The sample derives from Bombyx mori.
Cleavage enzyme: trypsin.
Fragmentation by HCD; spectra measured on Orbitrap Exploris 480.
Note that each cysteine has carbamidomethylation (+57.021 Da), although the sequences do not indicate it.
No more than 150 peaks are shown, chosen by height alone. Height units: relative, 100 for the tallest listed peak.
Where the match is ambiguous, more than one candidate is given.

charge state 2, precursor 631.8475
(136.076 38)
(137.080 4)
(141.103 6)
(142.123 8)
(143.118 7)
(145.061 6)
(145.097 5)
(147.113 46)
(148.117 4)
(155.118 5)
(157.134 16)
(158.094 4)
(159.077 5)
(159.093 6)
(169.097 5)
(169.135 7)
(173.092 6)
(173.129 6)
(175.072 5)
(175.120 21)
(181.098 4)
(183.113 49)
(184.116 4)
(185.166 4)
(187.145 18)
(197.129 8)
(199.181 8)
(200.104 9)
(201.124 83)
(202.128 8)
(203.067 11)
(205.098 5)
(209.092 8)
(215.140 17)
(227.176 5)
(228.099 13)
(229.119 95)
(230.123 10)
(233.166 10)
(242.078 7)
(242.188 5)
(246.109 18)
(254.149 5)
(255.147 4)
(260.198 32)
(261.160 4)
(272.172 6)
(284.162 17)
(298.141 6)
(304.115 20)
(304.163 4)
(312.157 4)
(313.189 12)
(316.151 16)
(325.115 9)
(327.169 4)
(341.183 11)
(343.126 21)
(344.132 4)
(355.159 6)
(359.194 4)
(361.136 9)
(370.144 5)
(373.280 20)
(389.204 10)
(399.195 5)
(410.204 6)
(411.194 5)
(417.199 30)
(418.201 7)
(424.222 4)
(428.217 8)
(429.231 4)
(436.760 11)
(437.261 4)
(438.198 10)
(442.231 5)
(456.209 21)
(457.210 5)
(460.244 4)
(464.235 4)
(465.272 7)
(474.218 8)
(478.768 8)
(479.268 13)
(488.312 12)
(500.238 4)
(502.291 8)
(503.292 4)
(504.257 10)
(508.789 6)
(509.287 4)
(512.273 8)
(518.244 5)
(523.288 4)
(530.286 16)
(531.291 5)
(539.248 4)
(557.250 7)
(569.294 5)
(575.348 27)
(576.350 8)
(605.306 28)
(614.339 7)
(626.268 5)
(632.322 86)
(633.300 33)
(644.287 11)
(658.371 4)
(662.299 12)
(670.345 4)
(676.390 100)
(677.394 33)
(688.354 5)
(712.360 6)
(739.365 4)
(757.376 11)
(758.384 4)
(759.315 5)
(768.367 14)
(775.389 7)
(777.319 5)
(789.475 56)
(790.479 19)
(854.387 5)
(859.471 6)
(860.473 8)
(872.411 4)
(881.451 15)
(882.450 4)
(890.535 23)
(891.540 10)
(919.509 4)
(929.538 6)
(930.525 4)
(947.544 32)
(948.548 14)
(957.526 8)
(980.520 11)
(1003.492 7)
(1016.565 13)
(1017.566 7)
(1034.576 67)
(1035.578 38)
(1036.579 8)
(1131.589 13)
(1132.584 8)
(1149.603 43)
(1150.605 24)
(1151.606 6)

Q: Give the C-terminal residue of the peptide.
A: Residue: lysine (K).

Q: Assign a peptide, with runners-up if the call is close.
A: LDSGTITSDILK
Chance of being right: 99%

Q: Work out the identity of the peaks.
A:
676.39	y6
229.12	b2
201.12	a2
1034.58	y10
789.48	y7
147.11	y1
1149.60	y11
1035.58	y10 isotope
677.39	y6 isotope
260.20	y2
947.54	y9
417.20	internal ITSD
575.35	y5
1150.61	y11 isotope
456.21	b5-H2O
304.12	internal TSD
373.28	y3
790.48	y7 isotope
187.15	internal TI-CO
246.11	internal SGT
215.14	internal TI
316.15	b3
948.55	y9 isotope
228.10	internal SGT-H2O
1016.57	y10-H2O
1131.59	y11-H2O
488.31	y4
203.07	internal DS
436.76	y8-H2O++
757.38	b8-H2O
230.12	b2 isotope
361.14	internal DSGT
199.18	internal IL-CO
197.13	internal TI-H2O
474.22	b5
576.35	y5 isotope
1132.58	y11-H2O isotope
1036.58	y10 2nd isotope
202.13	a2 isotope
1017.57	y10-H2O isotope
775.39	b8
465.27	y9-H2O++
1003.49	b10
418.20	internal ITSD isotope
929.54	y9-H2O
508.79	y10-H2O++
145.06	internal SG
1151.61	y11 2nd isotope
298.14	b3-H2O
355.16	b4-H2O
175.07	internal DS-CO
159.08	internal GT
227.18	internal IL
688.35	b7
457.21	b5-H2O isotope
569.29	b6-H2O
242.19	y2-H2O
359.19	internal SGTI
509.29	y10-H2O++ isotope
758.38	b8-H2O isotope
930.53	y9-NH3
670.35	b7-H2O
148.12	y1 isotope
437.26	y8-H2O++ isotope